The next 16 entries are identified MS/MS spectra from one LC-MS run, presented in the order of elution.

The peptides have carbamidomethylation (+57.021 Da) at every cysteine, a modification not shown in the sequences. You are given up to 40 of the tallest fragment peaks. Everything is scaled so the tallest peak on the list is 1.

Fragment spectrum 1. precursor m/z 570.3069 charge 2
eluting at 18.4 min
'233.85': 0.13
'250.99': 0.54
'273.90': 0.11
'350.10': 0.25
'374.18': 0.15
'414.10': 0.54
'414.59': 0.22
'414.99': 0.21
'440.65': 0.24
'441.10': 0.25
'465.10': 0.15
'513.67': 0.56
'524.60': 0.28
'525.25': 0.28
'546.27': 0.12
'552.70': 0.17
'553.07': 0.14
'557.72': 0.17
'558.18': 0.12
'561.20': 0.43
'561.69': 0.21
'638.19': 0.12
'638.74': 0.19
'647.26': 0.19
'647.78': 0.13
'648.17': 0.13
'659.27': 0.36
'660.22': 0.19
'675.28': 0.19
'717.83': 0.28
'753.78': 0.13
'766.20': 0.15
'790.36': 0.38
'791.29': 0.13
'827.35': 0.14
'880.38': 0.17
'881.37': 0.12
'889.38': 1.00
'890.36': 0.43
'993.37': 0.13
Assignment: LHVDEGDKVK 0.99
Monoisotopic mass: 1138.5982 Da | Bonds covered: 7 of 9
Peak identities:
374.18  y(3)
546.27  y(5)
675.28  y(6)
790.36  y(7)
889.38  y(8)
513.67  y(9)++
250.99  b(2)
350.10  b(3)
465.10  b(4)
766.20  b(7)
993.37  b(9)
561.20  precursor-H2O++
791.29  y(7) M+1
890.36  y(8) M+1

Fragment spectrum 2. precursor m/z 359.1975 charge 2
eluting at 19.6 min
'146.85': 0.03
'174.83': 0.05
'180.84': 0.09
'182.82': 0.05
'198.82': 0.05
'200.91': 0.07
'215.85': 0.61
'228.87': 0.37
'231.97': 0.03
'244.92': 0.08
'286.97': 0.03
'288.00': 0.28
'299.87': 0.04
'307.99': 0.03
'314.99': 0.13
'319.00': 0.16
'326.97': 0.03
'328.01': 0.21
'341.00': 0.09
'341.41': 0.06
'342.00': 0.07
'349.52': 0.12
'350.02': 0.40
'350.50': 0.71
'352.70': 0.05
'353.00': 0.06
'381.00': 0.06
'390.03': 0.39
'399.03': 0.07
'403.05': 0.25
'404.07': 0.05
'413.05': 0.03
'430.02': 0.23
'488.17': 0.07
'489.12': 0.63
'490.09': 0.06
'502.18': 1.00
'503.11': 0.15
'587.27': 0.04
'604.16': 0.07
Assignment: LDVASGR 0.99
Monoisotopic mass: 716.3817 Da | Bonds covered: 6 of 6
Peak identities:
174.83  y(1)
231.97  y(2)
319.00  y(3)
390.03  y(4)
489.12  y(5)
604.16  y(6)
228.87  b(2)
328.01  b(3)
399.03  b(4)
381.00  b(4)-H2O
200.91  a(2)
350.50  precursor-H2O++
490.09  y(5) M+1

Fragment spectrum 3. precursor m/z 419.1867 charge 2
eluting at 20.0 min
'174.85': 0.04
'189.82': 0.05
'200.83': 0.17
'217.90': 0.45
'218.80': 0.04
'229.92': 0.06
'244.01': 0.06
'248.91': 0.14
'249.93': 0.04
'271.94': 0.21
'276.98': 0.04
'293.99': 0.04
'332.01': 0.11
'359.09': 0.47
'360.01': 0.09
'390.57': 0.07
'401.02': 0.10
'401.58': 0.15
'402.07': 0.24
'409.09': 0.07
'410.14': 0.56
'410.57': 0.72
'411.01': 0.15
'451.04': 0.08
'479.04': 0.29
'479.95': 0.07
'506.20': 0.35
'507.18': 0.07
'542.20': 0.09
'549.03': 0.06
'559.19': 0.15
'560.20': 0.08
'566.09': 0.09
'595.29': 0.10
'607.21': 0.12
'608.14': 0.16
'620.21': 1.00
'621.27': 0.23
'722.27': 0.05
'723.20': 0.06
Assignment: GCNFSPR 0.99
Monoisotopic mass: 836.3599 Da | Bonds covered: 5 of 6
Peak identities:
271.94  y(2)
359.09  y(3)
506.20  y(4)
620.21  y(5)
390.57  y(6)++
217.90  b(2)
332.01  b(3)
479.04  b(4)
566.09  b(5)
549.03  b(5)-NH3
189.82  a(2)
451.04  a(4)
410.57  precursor-H2O++
360.01  y(3) M+1
479.95  b(4) M+1
507.18  y(4) M+1
621.27  y(5) M+1

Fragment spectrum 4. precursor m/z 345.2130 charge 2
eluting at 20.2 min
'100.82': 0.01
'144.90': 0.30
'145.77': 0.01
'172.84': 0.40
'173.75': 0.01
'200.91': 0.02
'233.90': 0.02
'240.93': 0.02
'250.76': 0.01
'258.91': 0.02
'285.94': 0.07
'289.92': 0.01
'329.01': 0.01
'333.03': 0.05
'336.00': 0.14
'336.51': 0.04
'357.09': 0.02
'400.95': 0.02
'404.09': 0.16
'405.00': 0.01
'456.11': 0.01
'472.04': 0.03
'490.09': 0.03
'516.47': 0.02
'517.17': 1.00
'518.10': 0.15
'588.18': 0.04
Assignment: TALAVSK 0.99
Monoisotopic mass: 688.4119 Da | Bonds covered: 5 of 6
Peak identities:
233.90  y(2)
333.03  y(3)
404.09  y(4)
517.17  y(5)
258.91  y(5)++
588.18  y(6)
172.84  b(2)
285.94  b(3)
357.09  b(4)
456.11  b(5)
144.90  a(2)
336.00  precursor-H2O++
405.00  y(4) M+1
518.10  y(5) M+1

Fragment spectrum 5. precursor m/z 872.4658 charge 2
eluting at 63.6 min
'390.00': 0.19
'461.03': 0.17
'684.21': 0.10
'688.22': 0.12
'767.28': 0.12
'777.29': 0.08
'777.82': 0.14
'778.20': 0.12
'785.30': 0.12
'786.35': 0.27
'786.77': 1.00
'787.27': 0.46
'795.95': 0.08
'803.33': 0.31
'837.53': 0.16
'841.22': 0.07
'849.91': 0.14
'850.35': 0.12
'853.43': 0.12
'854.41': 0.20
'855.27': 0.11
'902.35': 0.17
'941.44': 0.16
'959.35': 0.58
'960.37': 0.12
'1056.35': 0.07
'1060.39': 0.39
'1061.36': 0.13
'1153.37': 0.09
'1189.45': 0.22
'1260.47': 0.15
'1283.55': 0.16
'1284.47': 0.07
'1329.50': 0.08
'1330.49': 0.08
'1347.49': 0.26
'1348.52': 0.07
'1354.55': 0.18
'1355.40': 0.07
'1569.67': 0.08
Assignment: VALISAETGVDNIASQR 0.99
Monoisotopic mass: 1742.9163 Da | Bonds covered: 12 of 16
Peak identities:
390.00  y(3)
461.03  y(4)
688.22  y(6)
803.33  y(7)
902.35  y(8)
959.35  y(9)
1060.39  y(10)
1189.45  y(11)
1260.47  y(12)
1347.49  y(13)
787.27  y(15)++
684.21  b(7)
785.30  b(8)
941.44  b(10)
1056.35  b(11)
1283.55  b(13)
1354.55  b(14)
1569.67  b(16)
1329.50  y(13)-H2O
1330.49  y(13)-NH3
767.28  b(8)-H2O
1153.37  b(12)-NH3
960.37  y(9) M+1
1061.36  y(10) M+1
1284.47  b(13) M+1
1348.52  y(13) M+1
1355.40  b(14) M+1

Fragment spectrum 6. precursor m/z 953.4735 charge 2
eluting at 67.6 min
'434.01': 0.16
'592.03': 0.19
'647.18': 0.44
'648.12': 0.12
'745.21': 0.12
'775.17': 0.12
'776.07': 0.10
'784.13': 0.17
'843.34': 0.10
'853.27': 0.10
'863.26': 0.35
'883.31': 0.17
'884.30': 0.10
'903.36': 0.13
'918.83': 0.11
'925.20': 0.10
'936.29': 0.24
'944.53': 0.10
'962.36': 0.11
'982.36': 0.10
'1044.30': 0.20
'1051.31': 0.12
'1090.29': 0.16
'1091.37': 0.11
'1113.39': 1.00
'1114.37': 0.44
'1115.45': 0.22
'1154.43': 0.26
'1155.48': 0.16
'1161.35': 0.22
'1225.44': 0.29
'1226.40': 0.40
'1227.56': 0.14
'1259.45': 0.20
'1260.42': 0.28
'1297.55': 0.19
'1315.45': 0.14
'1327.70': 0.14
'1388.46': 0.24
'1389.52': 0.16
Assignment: ATMLTYAGDVVHPAFGGAK 0.90
Monoisotopic mass: 1904.9455 Da | Bonds covered: 8 of 18
Peak identities:
647.18  y(7)
784.13  y(8)
883.31  y(9)
982.36  y(10)
1154.43  y(12)
1225.44  y(13)
1388.46  y(14)
745.21  y(15)++
1259.45  b(12)
944.53  precursor-H2O++
648.12  y(7) M+1
884.30  y(9) M+1
1155.48  y(12) M+1
1389.52  y(14) M+1

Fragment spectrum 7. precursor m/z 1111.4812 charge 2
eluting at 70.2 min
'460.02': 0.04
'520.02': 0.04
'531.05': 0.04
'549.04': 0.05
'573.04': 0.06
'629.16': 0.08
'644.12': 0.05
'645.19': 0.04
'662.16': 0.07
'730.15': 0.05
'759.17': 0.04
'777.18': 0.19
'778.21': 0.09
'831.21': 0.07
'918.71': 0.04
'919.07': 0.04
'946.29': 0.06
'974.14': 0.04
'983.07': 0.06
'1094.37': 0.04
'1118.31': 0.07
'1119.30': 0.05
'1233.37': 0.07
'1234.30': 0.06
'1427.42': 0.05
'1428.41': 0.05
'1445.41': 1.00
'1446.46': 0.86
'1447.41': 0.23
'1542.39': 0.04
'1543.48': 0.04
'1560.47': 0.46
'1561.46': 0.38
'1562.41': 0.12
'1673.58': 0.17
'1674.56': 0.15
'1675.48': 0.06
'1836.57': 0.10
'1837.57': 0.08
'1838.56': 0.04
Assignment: ASVQYLDPDDGDDTTSGYFR 0.90; or ASVQYLDPDDGDDSTTGYFR 0.05
Monoisotopic mass: 2220.9447 Da | Bonds covered: 10 of 19 | Protein: Porin (HLI17_06170, A0A7Y2W4B3)
Peak identities, taking the likeliest candidate:
629.16  y(5)
730.15  y(6)
831.21  y(7)
946.29  y(8)
1118.31  y(10)
1233.37  y(11)
1445.41  y(13)
1560.47  y(14)
1673.58  y(15)
1836.57  y(16)
918.71  y(16)++
549.04  b(5)
662.16  b(6)
777.18  b(7)
1427.42  y(13)-H2O
1542.39  y(14)-H2O
531.05  b(5)-H2O
644.12  b(6)-H2O
759.17  b(7)-H2O
778.21  b(7) M+1
1119.30  y(10) M+1
1234.30  y(11) M+1
1446.46  y(13) M+1
1561.46  y(14) M+1
1674.56  y(15) M+1
1837.57  y(16) M+1

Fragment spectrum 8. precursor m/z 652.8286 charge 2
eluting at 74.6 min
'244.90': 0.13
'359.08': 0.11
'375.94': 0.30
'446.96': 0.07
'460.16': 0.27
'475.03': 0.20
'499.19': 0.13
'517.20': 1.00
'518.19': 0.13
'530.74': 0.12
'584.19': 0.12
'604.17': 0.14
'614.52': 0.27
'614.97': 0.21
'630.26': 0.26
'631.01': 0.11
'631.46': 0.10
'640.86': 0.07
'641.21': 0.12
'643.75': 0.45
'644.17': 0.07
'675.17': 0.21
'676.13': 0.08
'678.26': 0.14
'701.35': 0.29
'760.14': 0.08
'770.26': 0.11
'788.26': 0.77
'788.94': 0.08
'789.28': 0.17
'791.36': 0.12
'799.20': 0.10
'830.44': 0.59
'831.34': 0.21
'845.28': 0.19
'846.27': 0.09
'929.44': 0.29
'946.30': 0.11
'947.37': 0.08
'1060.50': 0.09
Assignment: DEMVEALGTIAR 0.99
Monoisotopic mass: 1303.6442 Da | Bonds covered: 8 of 11 | Protein: Chaperone protein HtpG (htpG, A0A7Y2R8K5)
Peak identities:
359.08  y(3)
460.16  y(4)
517.20  y(5)
630.26  y(6)
701.35  y(7)
830.44  y(8)
929.44  y(9)
1060.50  y(10)
530.74  y(10)++
244.90  b(2)
375.94  b(3)
475.03  b(4)
604.17  b(5)
675.17  b(6)
788.26  b(7)
845.28  b(8)
946.30  b(9)
499.19  y(5)-H2O
770.26  b(7)-H2O
446.96  a(4)
643.75  precursor-H2O++
518.19  y(5) M+1
676.13  b(6) M+1
831.34  y(8) M+1
846.27  b(8) M+1
947.37  b(9) M+1

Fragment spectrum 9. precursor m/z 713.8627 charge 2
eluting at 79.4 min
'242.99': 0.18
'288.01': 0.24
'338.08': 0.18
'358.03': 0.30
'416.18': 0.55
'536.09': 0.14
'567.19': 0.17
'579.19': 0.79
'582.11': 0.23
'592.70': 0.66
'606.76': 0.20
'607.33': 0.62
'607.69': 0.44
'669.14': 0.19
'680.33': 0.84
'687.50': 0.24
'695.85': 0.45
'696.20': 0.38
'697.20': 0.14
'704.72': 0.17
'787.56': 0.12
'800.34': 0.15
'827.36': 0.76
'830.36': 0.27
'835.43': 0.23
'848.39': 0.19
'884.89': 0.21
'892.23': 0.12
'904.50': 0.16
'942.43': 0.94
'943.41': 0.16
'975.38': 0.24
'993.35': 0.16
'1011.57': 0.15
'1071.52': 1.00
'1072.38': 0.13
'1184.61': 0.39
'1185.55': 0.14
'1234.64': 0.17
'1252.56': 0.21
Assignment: EIIEDFTYQLR 0.99
Monoisotopic mass: 1425.7140 Da | Bonds covered: 8 of 10
Peak identities:
416.18  y(3)
579.19  y(4)
680.33  y(5)
827.36  y(6)
942.43  y(7)
1071.52  y(8)
1184.61  y(9)
592.70  y(9)++
242.99  b(2)
848.39  b(7)
1011.57  b(8)
1252.56  b(10)
338.08  b(3)-H2O
830.36  b(7)-H2O
993.35  b(8)-H2O
1234.64  b(10)-H2O
704.72  precursor-H2O++
943.41  y(7) M+1
1072.38  y(8) M+1
1185.55  y(9) M+1

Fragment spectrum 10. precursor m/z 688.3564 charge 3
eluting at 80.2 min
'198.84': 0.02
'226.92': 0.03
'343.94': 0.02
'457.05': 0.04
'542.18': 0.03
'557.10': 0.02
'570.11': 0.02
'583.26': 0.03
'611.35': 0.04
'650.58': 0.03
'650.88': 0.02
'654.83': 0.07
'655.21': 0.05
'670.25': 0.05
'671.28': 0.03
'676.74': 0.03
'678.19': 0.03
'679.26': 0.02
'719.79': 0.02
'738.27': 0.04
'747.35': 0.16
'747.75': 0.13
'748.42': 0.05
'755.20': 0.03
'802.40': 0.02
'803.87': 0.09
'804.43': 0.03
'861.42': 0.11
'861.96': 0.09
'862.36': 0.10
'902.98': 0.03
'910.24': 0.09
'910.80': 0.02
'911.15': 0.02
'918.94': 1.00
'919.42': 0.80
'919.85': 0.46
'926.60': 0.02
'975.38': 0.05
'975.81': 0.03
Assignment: LIDDINASGYGLTFGLHTR 0.90
Monoisotopic mass: 2062.0484 Da | Bonds covered: 8 of 18
Peak identities:
583.26  y(5)
611.35  y(11)++
654.83  y(12)++
747.35  y(14)++
803.87  y(15)++
861.42  y(16)++
918.94  y(17)++
975.38  y(18)++
226.92  b(2)
457.05  b(4)
570.11  b(5)
755.20  b(7)
910.24  y(17)-NH3++ or y(17)-H2O++

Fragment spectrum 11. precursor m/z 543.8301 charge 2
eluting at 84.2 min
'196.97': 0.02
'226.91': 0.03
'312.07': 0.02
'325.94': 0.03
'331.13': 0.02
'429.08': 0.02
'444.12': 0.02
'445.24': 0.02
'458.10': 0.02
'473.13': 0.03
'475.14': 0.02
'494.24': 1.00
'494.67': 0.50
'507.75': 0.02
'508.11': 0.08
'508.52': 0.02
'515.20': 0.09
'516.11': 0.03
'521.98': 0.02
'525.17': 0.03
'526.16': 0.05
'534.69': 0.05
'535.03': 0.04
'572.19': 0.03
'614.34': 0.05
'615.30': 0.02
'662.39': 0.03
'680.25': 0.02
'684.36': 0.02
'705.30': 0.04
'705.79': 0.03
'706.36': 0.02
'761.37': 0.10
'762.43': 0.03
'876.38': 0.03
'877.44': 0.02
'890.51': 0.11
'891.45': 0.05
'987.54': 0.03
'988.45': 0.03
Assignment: VPEFVALLAK 0.99
Monoisotopic mass: 1085.6485 Da | Bonds covered: 7 of 9
Peak identities:
331.13  y(3)
444.12  y(4)
515.20  y(5)
614.34  y(6)
761.37  y(7)
890.51  y(8)
987.54  y(9)
494.24  y(9)++
196.97  b(2)
325.94  b(3)
473.13  b(4)
572.19  b(5)
534.69  precursor-H2O++
516.11  y(5) M+1
762.43  y(7) M+1
891.45  y(8) M+1

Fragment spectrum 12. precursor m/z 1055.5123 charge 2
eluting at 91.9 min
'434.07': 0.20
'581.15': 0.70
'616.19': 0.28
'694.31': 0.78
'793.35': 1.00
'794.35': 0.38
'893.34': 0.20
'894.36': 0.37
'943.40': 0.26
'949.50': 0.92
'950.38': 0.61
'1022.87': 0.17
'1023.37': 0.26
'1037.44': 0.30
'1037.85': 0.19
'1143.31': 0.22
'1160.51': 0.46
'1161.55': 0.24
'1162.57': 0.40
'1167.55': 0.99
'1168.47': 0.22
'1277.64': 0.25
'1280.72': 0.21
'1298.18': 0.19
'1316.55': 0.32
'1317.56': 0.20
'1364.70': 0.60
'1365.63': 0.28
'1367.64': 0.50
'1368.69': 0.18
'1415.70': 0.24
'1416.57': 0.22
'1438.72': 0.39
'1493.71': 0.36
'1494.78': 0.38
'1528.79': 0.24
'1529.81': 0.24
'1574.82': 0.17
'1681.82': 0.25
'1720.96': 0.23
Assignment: APLFDQASICIYDEAQLR 0.90
Monoisotopic mass: 2109.0201 Da | Bonds covered: 7 of 17
Peak identities:
616.19  y(5)
894.36  y(7)
1167.55  y(9)
1280.72  y(10)
1367.64  y(11)
1438.72  y(12)
1681.82  y(14)
943.40  b(9)
1494.78  b(13)
1168.47  y(9) M+1
1368.69  y(11) M+1

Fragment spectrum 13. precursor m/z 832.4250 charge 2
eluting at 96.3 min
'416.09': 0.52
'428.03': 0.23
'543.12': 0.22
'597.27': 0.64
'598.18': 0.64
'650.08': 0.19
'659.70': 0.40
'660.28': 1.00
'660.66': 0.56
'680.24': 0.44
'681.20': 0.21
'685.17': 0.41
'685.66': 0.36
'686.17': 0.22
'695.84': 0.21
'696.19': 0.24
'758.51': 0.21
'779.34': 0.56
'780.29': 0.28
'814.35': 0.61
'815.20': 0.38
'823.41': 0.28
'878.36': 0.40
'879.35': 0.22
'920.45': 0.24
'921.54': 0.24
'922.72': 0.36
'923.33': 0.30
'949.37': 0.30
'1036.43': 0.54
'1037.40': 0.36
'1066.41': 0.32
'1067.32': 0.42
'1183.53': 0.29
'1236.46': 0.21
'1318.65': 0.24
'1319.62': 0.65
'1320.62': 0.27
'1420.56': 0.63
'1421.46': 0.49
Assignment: FFADFSAVVHDLAPK 0.99
Monoisotopic mass: 1662.8406 Da | Bonds covered: 11 of 14
Peak identities:
428.03  y(4)
543.12  y(5)
680.24  y(6)
779.34  y(7)
878.36  y(8)
949.37  y(9)
1036.43  y(10)
1183.53  y(11)
650.08  y(12)++
685.17  y(13)++
1236.46  b(11)
1420.56  b(13)
823.41  precursor-H2O++
681.20  y(6) M+1
780.29  y(7) M+1
879.35  y(8) M+1
1037.40  y(10) M+1
1421.46  b(13) M+1

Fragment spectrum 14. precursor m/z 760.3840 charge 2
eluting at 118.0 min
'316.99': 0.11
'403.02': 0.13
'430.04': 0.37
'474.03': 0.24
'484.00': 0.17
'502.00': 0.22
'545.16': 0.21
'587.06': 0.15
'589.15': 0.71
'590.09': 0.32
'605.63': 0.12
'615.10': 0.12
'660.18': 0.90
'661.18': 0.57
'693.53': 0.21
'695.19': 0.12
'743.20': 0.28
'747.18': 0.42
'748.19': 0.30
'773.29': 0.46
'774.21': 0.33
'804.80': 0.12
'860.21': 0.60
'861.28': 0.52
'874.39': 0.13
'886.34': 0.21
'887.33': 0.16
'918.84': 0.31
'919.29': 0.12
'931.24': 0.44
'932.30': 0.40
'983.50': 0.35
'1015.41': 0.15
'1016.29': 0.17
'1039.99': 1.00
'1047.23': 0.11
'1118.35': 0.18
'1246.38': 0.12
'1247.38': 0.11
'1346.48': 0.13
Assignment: DFLEELLADAEVR 0.99
Monoisotopic mass: 1518.7566 Da | Bonds covered: 8 of 12
Peak identities:
403.02  y(3)
474.03  y(4)
589.15  y(5)
660.18  y(6)
773.29  y(7)
886.34  y(8)
1015.41  y(9)
747.18  b(6)
860.21  b(7)
931.24  b(8)
1246.38  b(11)
590.09  y(5) M+1
1247.38  b(11) M+1

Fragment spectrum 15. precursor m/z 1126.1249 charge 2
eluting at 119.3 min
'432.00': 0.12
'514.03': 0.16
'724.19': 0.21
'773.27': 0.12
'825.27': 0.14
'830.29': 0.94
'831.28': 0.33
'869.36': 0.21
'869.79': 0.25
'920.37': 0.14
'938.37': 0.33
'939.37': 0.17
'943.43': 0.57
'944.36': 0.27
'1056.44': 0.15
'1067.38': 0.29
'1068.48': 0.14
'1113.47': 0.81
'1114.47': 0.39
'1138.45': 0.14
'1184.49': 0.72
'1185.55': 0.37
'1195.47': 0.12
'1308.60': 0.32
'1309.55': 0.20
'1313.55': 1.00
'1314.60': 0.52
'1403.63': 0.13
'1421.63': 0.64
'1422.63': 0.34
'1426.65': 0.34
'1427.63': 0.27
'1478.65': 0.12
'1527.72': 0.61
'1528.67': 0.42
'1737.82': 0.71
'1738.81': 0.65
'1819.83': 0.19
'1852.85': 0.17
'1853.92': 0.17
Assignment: DLGLDPITLEAGLLGEIVDVAK 0.99
Monoisotopic mass: 2250.2359 Da | Bonds covered: 12 of 21
Peak identities:
432.00  y(4)
773.27  y(7)
830.29  y(8)
943.43  y(9)
1056.44  y(10)
1113.47  y(11)
1184.49  y(12)
1313.55  y(13)
1426.65  y(14)
1527.72  y(15)
1737.82  y(17)
869.79  y(17)++
1852.85  y(18)
514.03  b(5)
724.19  b(7)
825.27  b(8)
938.37  b(9)
1067.38  b(10)
1138.45  b(11)
1195.47  b(12)
1308.60  b(13)
1421.63  b(14)
1478.65  b(15)
1819.83  b(18)
920.37  b(9)-H2O
1403.63  b(14)-H2O
831.28  y(8) M+1
939.37  b(9) M+1
944.36  y(9) M+1
1114.47  y(11) M+1
1185.55  y(12) M+1
1309.55  b(13) M+1
1314.60  y(13) M+1
1422.63  b(14) M+1
1427.63  y(14) M+1
1528.67  y(15) M+1
1738.81  y(17) M+1
1853.92  y(18) M+1

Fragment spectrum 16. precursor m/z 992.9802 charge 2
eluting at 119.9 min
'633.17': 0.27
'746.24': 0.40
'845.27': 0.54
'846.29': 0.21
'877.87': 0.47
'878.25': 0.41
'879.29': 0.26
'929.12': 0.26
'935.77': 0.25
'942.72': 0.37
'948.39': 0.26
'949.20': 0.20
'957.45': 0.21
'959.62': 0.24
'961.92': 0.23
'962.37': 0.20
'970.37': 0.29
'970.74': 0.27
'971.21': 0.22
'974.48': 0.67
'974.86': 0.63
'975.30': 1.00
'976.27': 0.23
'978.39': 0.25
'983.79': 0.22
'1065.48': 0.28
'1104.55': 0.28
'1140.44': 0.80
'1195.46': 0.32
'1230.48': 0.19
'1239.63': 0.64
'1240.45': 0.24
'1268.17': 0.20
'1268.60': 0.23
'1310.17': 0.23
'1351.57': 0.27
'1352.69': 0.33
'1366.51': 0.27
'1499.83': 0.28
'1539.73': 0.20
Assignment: DDPSAFLVFDDIFGEVAK 0.90
Monoisotopic mass: 1983.9466 Da | Bonds covered: 8 of 17
Peak identities:
878.25  y(8)
1140.44  y(10)
1239.63  y(11)
1352.69  y(12)
1499.83  y(13)
877.87  y(16)++
935.77  y(17)++
633.17  b(6)
746.24  b(7)
845.27  b(8)
1539.73  b(14)
974.48  b(9)-H2O
983.79  precursor-H2O++
846.29  b(8) M+1
879.29  y(8) M+1
1240.45  y(11) M+1

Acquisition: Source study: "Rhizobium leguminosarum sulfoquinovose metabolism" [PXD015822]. Sample source (organism): Rhizobium cf. leguminosarum. Conditions of this sample: material: whole cell lysate; treatment: sulfoquinovose. Digested with trypsin. MS/MS on LTQ Orbitrap Elite, fragmentation by CID. Fragment tolerance: 0.5 m/z.